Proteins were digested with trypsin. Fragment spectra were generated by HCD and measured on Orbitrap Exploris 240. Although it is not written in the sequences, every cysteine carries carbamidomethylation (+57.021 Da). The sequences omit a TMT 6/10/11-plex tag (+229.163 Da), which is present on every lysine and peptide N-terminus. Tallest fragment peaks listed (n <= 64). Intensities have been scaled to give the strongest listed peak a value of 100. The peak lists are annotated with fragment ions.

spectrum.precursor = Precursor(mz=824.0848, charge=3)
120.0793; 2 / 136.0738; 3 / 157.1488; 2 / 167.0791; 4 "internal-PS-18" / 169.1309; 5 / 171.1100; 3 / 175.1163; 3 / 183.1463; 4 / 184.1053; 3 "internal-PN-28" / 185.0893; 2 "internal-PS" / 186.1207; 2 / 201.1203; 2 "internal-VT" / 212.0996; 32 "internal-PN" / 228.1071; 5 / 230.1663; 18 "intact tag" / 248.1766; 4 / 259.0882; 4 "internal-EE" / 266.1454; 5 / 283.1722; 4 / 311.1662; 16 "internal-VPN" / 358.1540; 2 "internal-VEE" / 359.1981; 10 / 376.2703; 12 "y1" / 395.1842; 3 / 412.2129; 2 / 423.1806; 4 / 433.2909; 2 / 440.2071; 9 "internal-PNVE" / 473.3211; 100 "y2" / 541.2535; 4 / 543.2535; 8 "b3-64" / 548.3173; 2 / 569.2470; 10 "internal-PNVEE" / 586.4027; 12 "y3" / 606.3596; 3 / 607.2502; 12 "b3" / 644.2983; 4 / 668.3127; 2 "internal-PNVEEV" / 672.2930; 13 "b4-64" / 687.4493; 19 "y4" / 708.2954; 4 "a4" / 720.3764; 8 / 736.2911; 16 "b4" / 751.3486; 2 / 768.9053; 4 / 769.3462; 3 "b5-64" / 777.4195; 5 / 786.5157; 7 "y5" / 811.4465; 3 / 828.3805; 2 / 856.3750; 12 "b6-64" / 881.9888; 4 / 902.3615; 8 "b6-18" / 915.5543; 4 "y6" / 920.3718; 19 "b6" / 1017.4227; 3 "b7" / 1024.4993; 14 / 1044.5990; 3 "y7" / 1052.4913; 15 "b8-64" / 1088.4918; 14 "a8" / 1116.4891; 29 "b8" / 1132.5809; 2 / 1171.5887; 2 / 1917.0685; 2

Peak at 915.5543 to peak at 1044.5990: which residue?
A residue mass of 129.0426, that of glutamate (E), matches the observed gap of 129.0447.

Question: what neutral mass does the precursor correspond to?
A neutral mass of 2469.233 Da follows from (m/z − 1.00728) × 3.

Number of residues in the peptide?
18 amino acid residues.

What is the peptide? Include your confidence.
{"DM[Oxidation]DEPSPVPNVEEVTLPK": 0.99}

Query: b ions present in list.
b3, b4, b6, b7 and b8.

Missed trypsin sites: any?
The peptide contains none.

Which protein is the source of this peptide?
SWI/SNF complex subunit SMARCC2 (Smarcc2, Q6PDG5), residues 342 to 359.

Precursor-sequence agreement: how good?
Taking 824.0978 as the calculated m/z, the error equals -15.7 ppm.